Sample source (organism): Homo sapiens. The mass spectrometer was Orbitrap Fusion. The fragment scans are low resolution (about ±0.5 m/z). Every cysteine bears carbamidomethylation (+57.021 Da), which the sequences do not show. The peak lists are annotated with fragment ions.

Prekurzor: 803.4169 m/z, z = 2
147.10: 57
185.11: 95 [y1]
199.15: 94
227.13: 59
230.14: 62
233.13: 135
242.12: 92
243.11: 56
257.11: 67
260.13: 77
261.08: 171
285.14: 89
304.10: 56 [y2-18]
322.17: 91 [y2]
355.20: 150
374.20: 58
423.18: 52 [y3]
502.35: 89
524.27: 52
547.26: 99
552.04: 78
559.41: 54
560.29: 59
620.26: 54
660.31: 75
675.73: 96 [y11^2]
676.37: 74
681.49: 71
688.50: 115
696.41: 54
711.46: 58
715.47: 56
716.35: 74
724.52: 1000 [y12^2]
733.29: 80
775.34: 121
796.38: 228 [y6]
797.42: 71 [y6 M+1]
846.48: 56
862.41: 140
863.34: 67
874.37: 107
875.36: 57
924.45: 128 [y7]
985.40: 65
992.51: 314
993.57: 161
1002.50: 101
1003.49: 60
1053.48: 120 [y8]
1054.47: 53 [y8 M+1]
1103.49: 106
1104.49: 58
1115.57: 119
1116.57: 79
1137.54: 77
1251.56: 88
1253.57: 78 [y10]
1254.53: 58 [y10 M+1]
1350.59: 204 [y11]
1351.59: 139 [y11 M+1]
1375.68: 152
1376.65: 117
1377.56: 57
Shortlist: {"ASPPSLEQPYLTHR[+10.0083]": "confident, 99%"}
Elemental formula: C65[13C]6H110N16[15N]4O22 | Matched intensity: 36% | Organism: Homo sapiens | Observed mass: 1604.819 Da | Stretches of unproven order: A1-S2, S5-L6, P9-L11